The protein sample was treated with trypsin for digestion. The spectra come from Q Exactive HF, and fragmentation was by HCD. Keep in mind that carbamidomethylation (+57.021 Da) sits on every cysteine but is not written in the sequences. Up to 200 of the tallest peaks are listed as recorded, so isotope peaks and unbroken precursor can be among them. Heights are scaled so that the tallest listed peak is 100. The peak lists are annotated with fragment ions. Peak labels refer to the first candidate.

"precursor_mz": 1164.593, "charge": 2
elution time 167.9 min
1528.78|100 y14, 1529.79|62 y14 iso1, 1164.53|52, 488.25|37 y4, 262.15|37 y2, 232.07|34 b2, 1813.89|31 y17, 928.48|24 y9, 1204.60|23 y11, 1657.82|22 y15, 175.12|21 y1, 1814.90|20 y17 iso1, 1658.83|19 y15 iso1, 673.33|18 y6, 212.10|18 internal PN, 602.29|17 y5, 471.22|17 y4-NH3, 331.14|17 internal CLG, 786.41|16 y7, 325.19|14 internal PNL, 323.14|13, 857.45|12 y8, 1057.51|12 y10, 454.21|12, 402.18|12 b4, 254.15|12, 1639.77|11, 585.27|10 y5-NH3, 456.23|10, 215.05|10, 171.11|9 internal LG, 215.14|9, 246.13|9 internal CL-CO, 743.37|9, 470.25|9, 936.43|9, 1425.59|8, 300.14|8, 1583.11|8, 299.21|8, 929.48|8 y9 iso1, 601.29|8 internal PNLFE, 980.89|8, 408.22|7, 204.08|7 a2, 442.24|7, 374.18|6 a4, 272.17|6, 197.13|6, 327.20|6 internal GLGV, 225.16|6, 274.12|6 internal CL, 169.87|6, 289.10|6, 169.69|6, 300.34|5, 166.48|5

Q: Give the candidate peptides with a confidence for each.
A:
#1 ACLGLGVEPNLFEAAIANPESR (almost certain, 99%)

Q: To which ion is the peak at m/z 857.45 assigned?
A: The m/z 857.45 peak is y8, meaning the last 8 residues (AIANPESR), charge 1+.